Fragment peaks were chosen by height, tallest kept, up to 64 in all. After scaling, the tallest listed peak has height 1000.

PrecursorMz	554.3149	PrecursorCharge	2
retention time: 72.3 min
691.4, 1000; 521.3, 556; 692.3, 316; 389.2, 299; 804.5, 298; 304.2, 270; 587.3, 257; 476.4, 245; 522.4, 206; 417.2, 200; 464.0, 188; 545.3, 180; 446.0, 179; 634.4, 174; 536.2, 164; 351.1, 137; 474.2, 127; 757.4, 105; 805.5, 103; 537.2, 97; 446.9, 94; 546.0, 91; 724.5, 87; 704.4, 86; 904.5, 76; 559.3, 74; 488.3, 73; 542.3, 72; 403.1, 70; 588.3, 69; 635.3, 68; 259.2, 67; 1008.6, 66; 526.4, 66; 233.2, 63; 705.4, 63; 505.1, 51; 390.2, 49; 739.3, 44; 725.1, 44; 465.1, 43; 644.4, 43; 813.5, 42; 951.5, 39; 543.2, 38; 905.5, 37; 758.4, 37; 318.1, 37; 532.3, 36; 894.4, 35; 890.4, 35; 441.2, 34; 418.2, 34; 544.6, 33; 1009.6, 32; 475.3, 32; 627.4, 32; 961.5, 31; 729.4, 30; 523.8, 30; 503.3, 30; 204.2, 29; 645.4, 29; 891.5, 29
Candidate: VGFIGLGIM[Oxidation]GK
Match confidence: high, 99%
Elemental formula: C51H86N12O13S | Mass error: -0.5 ppm | Species: Escherichia coli
Interpreted peaks: 204.2 = y2; 304.2 = b3; 351.1 = y3; 389.2 = a4; 417.2 = b4; 418.2 = b4+i; 474.2 = b5; 475.3 = b5+i; 476.4 = y9^2; 521.3 = y5; 522.4 = y5+i; 545.3 = prec-H2O^2; 559.3 = a6; 587.3 = b6; 588.3 = b6+i; 634.4 = y6; 635.3 = y6+i; 644.4 = b7; 691.4 = y7; 692.3 = y7+i; 729.4 = a8; 739.3 = b8-H2O; 757.4 = b8; 758.4 = b8+i; 804.5 = y8; 805.5 = y8+i; 904.5 = b9; 905.5 = b9+i; 951.5 = y9; 961.5 = b10; 1008.6 = y10; 1009.6 = y10+i

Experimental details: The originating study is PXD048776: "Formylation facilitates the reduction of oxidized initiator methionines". The analysed material came from Escherichia coli. The sample: method: C18 nanoLC, Orbitrap Fusion Lumos, positive mode, DDA CID. Digestion of the proteins employed trypsin. Dissociation method: CID. Fragment m/z values are accurate only to about 0.5.